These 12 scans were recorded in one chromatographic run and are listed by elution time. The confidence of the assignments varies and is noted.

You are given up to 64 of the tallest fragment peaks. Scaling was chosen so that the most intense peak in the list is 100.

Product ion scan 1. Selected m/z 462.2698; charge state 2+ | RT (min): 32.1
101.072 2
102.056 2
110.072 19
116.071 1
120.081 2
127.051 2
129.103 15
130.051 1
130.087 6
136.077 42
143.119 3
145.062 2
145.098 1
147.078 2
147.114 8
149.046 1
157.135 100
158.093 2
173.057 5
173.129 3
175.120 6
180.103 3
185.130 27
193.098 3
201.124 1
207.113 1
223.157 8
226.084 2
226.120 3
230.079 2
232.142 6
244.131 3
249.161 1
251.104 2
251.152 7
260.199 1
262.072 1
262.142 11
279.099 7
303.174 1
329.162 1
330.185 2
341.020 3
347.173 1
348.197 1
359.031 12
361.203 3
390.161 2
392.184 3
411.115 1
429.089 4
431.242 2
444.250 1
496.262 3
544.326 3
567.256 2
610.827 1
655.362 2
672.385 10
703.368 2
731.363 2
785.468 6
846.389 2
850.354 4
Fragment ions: 175.12: y1 +R, 431.24: y5, 544.33: y6 +L, 672.39: y7 +Q, 785.47: y8 +L, 251.15: b2 +HL, 158.09: y1-NH3, 655.36: y7-NH3, 361.20: b3-H2O, 330.19: b7-H2O++, 223.16: a2, 101.07: Imm-Q, 110.07: Imm-H
Possible identities:
- HLQLAGGAR with an M+1 precursor	0.95

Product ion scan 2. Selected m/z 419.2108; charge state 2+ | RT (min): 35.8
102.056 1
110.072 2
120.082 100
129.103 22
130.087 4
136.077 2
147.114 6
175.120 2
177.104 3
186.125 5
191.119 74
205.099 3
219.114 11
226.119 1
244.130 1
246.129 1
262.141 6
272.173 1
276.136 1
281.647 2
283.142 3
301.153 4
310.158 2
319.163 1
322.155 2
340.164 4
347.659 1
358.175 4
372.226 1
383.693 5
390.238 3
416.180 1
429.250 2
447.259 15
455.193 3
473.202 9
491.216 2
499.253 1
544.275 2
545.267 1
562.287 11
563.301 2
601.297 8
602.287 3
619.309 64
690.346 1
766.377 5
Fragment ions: 147.11: y1 +K, 262.14: y2 +D, 390.24: y3 +K, 447.26: y4 +G, 562.29: y5 +D, 281.65: y5++, 619.31: y6 +G, 310.16: y6++, 766.38: y7 +F, 383.69: y7++, 219.11: b2 +AF, 276.14: b3 +G, 129.10: y1-H2O, 130.09: y1-NH3, 244.13: y2-H2O, 372.23: y3-H2O, 429.25: y4-H2O, 544.28: y5-H2O, 601.30: y6-H2O, 602.29: y6-NH3, 301.15: y6-H2O++, 191.12: a2, 177.10: internal-FG-CO, 186.13: internal-GK, 205.10: internal-FG, 358.18: internal-GDGK, 416.18: internal-DGKD, 120.08: Imm-F
Possible identities:
- AFGDGKDK	0.99

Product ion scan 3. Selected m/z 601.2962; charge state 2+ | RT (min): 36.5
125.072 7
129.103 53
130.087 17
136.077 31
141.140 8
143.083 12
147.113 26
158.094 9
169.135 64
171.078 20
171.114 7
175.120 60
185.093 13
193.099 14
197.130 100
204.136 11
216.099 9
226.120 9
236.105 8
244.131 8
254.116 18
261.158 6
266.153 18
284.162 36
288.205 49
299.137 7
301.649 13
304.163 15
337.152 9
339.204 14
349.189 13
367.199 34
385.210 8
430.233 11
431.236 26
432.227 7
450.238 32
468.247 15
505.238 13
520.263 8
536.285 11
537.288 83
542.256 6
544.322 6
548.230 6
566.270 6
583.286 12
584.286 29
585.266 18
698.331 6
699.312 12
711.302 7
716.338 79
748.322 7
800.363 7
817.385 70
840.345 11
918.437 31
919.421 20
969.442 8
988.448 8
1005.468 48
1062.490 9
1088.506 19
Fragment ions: 175.12: y1 +R, 304.16: y2 +E, 505.24: y4 +SN, 301.65: y5++ +P, 716.34: y6 +N, 817.39: y7 +T, 918.44: y8 +T, 1005.47: y9 +S, 1062.49: y10 +G, 197.13: b2 +[Delta:H(2)C(2)]-LG, 284.16: b3 +S, 385.21: b4 +T, 158.09: y1-NH3, 584.29: y5-H2O, 585.27: y5-NH3, 698.33: y6-H2O, 699.31: y6-NH3, 800.36: y7-NH3, 988.45: y9-NH3, 266.15: b3-H2O, 367.20: b4-H2O, 468.25: b5-H2O, 169.14: a2, 185.09: internal-PS, 216.10: internal-TN, 299.14: internal-NPS
Possible identities:
- [Delta:H(2)C(2)]-LGSTTNPSNER	0.90

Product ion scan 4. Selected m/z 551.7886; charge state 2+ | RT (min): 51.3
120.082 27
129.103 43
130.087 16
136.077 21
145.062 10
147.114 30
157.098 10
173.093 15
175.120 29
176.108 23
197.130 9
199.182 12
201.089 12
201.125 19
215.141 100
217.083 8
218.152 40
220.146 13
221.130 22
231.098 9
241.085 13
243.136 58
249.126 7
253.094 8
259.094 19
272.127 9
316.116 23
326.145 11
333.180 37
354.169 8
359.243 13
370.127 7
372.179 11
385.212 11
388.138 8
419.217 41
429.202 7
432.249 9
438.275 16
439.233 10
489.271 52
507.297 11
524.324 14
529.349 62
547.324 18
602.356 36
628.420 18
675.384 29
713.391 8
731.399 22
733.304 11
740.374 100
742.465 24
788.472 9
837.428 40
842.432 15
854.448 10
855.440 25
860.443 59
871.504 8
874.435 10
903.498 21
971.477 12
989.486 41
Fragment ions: 147.11: y1 +K, 218.15: y2 +A, 333.18: y3 +N[Deamidated], 432.25: y4 +V, 489.27: y5 +G, 602.36: y6 +L, 731.40: y7 +E, 860.44: y8 +E, 989.49: y9 +E, 243.14: b2 +IE, 372.18: b3 +E, 129.10: y1-H2O, 130.09: y1-NH3, 201.13: y2-NH3, 713.39: y7-H2O, 842.43: y8-H2O, 971.48: y9-H2O, 354.17: b3-H2O, 215.14: a2, 272.13: internal-GVN[Deamidated], 370.13: internal-EEE-H2O, 385.21: internal-LGVN[Deamidated], 388.14: internal-EEE, 429.20: internal-EELG
Possible identities:
- IEEELGVN[Deamidated]AK	0.99

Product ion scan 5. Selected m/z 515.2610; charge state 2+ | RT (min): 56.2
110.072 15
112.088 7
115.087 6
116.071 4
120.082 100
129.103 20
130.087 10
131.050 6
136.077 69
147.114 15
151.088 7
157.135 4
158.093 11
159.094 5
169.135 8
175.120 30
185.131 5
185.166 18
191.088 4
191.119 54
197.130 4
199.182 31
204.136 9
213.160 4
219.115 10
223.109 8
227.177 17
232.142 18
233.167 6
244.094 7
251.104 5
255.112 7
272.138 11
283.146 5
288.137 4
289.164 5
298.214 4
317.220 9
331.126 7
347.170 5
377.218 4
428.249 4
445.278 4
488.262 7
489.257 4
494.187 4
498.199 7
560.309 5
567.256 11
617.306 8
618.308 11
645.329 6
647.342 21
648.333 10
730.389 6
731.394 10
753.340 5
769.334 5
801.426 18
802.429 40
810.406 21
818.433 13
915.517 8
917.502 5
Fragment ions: 147.11: y1 +K, 204.14: y2 +G, 317.22: y3 +L, 445.28: y4 +Q, 560.31: y5 +D, 647.34: y6 +S, 810.41: y7 +Y, 219.12: b2 +AF, 129.10: y1-H2O, 130.09: y1-NH3, 191.12: a2, 223.11: internal-YS-CO, 244.09: internal-DQ, 251.10: internal-YS, 331.13: internal-SDQ, 120.08: Imm-F, 136.08: Imm-Y
Possible identities:
- AFYSDQLGK with an M+1 precursor	0.99

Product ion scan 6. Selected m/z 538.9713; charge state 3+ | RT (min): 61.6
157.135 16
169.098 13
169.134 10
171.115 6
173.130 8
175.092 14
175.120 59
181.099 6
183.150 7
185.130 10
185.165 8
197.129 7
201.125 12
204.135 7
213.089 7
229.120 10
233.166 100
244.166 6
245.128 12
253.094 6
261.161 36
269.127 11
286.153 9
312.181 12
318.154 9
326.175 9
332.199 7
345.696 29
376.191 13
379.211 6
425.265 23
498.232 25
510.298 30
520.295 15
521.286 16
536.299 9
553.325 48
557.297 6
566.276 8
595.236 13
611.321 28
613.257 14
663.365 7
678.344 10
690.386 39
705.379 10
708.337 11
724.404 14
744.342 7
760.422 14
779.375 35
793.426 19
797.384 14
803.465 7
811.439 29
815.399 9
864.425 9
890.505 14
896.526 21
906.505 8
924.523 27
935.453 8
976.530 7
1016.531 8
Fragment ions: 175.12: y1 +R, 312.18: y2 +H, 425.27: y3 +L, 553.33: y4 +Q, 690.39: y5 +H, 345.70: y5++, 803.47: y6 +L, 890.51: y7 +S, 286.15: b2 +ER, 498.23: b4 +PD, 611.32: b5 +L, 724.40: b6 +L, 811.44: b7 +S, 924.52: b8 +L, 536.30: y4-NH3, 269.13: b2-NH3, 793.43: b7-H2O, 906.51: b8-H2O, 896.53: a8, 326.18: internal-PDL, 379.21: internal-LHQ
Possible identities:
- ERPDLLSLHQLHR with an M+1 precursor	0.99

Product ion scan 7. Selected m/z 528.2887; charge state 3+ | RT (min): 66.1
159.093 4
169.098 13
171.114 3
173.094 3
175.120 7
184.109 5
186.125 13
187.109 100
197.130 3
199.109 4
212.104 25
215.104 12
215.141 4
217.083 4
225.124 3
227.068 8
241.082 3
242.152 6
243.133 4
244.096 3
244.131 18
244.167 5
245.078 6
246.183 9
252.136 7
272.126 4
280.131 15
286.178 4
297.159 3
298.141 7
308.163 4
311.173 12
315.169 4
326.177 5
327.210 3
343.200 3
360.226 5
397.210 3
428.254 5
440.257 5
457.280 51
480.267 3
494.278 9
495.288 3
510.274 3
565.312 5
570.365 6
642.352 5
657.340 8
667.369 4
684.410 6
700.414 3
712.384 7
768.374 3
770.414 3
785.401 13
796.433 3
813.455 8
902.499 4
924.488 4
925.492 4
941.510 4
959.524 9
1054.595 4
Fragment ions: 246.18: y2 +VK, 360.23: y3 +N, 457.28: y4 +P, 570.37: y5 +L, 684.41: y6 +N, 813.46: y7 +E, 941.51: y8 +Q, 1054.60: y9 +L, 215.10: b2 +DV, 642.35: b5 +EK[Carbamidomethyl]L, 770.41: b6 +Q, 343.20: y3-NH3, 440.26: y4-NH3, 796.43: y7-NH3, 924.49: y8-NH3, 187.11: a2, 184.11: internal-PN-CO, 212.10: internal-PN, 242.15: internal-LQ, 244.10: internal-EN, 297.16: internal-EK[Carbamidomethyl]-H2O, 311.17: internal-PNV, 315.17: internal-EK[Carbamidomethyl], 428.25: internal-EK[Carbamidomethyl]L, 925.49: y8-NH3 13C
Possible identities:
- DVEK[Carbamidomethyl]LQENLPNVK	0.45
- [Carbamidomethyl]-DVEKLQENLPNVK	0.20
- something unlisted	0.35

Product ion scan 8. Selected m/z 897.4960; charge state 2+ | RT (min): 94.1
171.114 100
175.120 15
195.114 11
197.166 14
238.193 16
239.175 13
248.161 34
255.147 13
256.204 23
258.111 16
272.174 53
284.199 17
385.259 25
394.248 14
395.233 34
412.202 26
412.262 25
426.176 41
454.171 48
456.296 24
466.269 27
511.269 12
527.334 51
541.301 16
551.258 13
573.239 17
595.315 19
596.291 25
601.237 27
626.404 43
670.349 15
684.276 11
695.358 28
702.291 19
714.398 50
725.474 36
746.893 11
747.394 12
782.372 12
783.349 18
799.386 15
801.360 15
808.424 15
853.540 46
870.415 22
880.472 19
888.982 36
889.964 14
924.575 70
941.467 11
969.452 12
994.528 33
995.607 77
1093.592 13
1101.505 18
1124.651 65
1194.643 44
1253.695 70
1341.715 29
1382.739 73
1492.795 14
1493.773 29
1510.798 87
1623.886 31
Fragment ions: 175.12: y1 +R, 272.17: y2 +P, 385.26: y3 +L, 456.30: y4 +A, 527.33: y5 +A, 626.40: y6 +V, 725.47: y7 +V, 853.54: y8 +Q, 924.58: y9 +A, 995.61: y10 +A, 1124.65: y11 +E, 1253.70: y12 +E, 1382.74: y13 +E, 1510.80: y14 +Q, 1623.89: y15 +I, 171.11: b1 +[Acetyl]-K, 284.20: b2 +I, 412.26: b3 +Q, 541.30: b4 +E, 670.35: b5 +E, 799.39: b6 +E, 941.47: b8 +AA, 255.15: y2-NH3, 1492.80: y14-H2O, 1493.77: y14-NH3, 746.89: y14-H2O++, 747.39: y14-NH3++, 394.25: b3-H2O, 395.23: b3-NH3, 256.20: a2, 888.98: precursor-NH3++, 258.11: internal-QE
Possible identities:
- [Acetyl]-KIQEEEAAQVVAALPR	0.90

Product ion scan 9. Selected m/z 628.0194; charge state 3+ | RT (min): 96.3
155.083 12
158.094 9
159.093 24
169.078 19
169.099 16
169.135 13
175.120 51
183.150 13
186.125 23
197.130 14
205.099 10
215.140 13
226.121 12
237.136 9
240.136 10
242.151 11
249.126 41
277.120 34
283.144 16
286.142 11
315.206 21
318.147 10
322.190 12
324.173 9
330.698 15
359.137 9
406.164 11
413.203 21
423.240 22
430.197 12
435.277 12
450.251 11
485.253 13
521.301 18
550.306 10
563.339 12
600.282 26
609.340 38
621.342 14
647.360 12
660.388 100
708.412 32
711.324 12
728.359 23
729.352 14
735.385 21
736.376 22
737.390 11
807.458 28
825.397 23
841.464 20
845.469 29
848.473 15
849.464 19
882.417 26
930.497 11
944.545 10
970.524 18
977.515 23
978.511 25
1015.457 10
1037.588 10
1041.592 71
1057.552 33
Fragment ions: 175.12: y1 +R, 609.34: y5, 708.41: y6 +V, 845.47: y7 +H, 423.24: y7++, 944.55: y8 +V, 1041.59: y9 +P, 521.30: y9++, 841.46: b7, 1037.59: b9 +PV, 158.09: y1-NH3, 240.14: b2-NH3, 286.14: internal-DGL, 359.14: internal-WDG, 159.09: Imm-W
Possible identities:
- KQWDGLIPVHVSYLAR	0.90

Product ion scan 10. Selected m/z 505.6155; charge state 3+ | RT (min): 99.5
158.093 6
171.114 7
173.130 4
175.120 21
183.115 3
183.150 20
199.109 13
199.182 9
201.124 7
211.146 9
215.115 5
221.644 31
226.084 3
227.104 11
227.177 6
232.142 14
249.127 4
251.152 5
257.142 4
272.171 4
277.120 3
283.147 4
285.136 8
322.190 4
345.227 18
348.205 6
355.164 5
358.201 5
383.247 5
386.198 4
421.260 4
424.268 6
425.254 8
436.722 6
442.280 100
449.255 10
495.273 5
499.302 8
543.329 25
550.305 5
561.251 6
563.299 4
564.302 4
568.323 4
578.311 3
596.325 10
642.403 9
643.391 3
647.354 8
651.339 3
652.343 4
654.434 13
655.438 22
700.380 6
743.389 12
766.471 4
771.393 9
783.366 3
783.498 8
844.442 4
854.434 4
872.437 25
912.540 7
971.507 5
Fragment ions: 175.12: y1 +R, 232.14: y2 +G, 345.23: y3 +I, 442.28: y4 +P, 221.64: y4++, 543.33: y5 +T, 272.17: y5++, 642.40: y6 +V, 199.11: b2 +TP, 449.26: b4 +LH, 596.33: b5 +F, 743.39: b6 +F, 872.44: b7 +E, 436.72: b7++, 971.51: b8 +V, 158.09: y1-NH3, 215.12: y2-NH3, 424.27: y4-H2O, 425.25: y4-NH3, 578.31: b5-H2O, 854.43: b7-H2O, 171.11: a2, 421.26: a4, 844.44: a7, 173.13: internal-VT-CO, 183.12: internal-VT-H2O, 183.15: internal-PL-CO, 201.12: internal-VT, 211.15: internal-PL, 249.13: internal-FE-CO, 251.15: internal-LH, 257.14: internal-HF-CO, 277.12: internal-FE, 285.14: internal-HF, 348.21: internal-PLH, 495.27: internal-PLHF, 561.25: internal-HFFE, 771.39: internal-PLHFFE
Possible identities:
- TPLHFFEVTPIGR with an M+1 precursor	0.99

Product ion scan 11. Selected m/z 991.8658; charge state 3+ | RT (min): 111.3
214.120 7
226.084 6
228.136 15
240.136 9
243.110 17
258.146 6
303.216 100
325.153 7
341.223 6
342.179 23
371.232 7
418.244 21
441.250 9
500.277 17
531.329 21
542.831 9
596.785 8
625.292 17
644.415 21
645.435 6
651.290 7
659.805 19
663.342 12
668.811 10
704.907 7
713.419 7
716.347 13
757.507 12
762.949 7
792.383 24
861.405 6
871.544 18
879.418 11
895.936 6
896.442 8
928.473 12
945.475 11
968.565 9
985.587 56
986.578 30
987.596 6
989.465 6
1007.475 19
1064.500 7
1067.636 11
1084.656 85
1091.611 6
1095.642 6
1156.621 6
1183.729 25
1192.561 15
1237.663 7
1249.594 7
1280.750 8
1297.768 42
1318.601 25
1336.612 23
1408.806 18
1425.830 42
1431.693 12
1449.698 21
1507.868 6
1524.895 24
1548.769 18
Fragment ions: 303.22: y2 +KR, 418.24: y3 +D, 531.33: y4 +I, 644.42: y5 +I, 757.51: y6 +L, 871.54: y7 +N, 985.59: y8 +N, 1084.66: y9 +V, 542.83: y9++, 1183.73: y10 +V, 1297.77: y11 +N, 1425.83: y12 +Q, 713.42: y12++, 1524.90: y13 +V, 762.95: y13++, 1091.61: y20++, 1237.66: y22++ +YE, 258.15: b2 +[Acetyl]-KS, 371.23: b3 +L, 500.28: b4 +E, 663.34: b5 +Y, 792.38: b6 +E, 879.42: b7 +S, 1007.48: b8 +Q, 1064.50: b9 +G, 1192.56: b10 +Q, 596.79: b10++, 625.29: b11++ +G, 1336.61: b12 +S, 668.81: b12++, 1449.70: b13 +I, 1548.77: b14 +V, 895.94: b16++ +QN, 945.48: b17++ +V, 968.57: y8-NH3, 1067.64: y9-NH3, 1280.75: y11-NH3, 1408.81: y12-NH3, 704.91: y12-NH3++, 1507.87: y13-NH3, 240.14: b2-H2O, 861.41: b7-H2O, 989.47: b8-H2O, 1318.60: b12-H2O, 659.81: b12-H2O++, 1431.69: b13-H2O, 716.35: b13-H2O++, 214.12: internal-NV, 228.14: internal-VQ, 243.11: internal-QN, 341.22: internal-IVQ, 342.18: internal-VQN, 441.25: internal-VQNV, 896.44: b16++ 13C
Possible identities:
- [Acetyl]-KSLEYESQGQGSIVQNVVNNLIIDKR	0.90

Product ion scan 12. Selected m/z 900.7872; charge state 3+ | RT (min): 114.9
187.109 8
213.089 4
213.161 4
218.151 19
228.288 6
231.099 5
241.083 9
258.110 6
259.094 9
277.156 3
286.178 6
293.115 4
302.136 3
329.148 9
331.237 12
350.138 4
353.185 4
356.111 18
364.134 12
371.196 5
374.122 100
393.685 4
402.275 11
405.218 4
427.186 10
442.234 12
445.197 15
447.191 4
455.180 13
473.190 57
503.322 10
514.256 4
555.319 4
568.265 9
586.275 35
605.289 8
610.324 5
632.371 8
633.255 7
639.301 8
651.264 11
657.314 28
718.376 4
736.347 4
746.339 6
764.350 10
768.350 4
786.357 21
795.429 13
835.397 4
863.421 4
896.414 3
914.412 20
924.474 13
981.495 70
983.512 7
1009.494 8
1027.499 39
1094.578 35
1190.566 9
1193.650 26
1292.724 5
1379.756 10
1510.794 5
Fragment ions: 218.15: y2 +AK, 331.24: y3 +I, 402.28: y4 +A, 503.32: y5 +T, 632.37: y6 +E, 795.43: y7 +Y, 924.47: y8 +E, 981.50: y9 +G, 1094.58: y10 +I, 1193.65: y11 +V, 1292.72: y12 +V, 1379.76: y13 +S, 1510.79: y14 +M, 259.09: b2 +[Acetyl]-TD, 374.12: b3 +D, 473.19: b4 +V, 586.28: b5 +L, 657.31: b6 +A, 786.36: b7 +E, 914.41: b8 +Q, 1027.50: b9 +L, 1190.57: b10 +Y, 241.08: b2-H2O, 356.11: b3-H2O, 455.18: b4-H2O, 568.27: b5-H2O, 639.30: b6-H2O, 768.35: b7-H2O, 896.41: b8-H2O, 1009.49: b9-H2O, 231.10: a2, 445.20: a4, 187.11: internal-SV, 213.16: internal-VL, 258.11: internal-EQ, 277.16: internal-LY, 286.18: internal-SVV, 293.12: internal-EY, 302.14: internal-ETA, 329.15: internal-AEQ, 350.14: internal-GEY, 353.19: internal-EQL-H2O, 371.20: internal-EQL, 405.22: internal-QLY, 442.23: internal-LAEQ
Possible identities:
- [Acetyl]-TDDVLAEQLYMSVVIGEYETAIAK	0.90

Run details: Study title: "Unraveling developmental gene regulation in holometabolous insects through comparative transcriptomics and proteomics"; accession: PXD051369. Sampled organism(s): Bombyx mori. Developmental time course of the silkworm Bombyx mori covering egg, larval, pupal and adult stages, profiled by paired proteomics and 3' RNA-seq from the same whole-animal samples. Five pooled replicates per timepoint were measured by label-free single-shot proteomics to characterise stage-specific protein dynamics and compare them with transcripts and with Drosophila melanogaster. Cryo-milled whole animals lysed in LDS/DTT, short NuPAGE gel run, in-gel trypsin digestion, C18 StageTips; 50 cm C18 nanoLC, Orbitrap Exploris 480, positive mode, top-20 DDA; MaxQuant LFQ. The sample: material: whole animal; time: egg, freshly laid (white); stage: egg. The enzyme used for digestion was trypsin. Peptides were fragmented with HCD and the spectra were recorded on Orbitrap Exploris 480.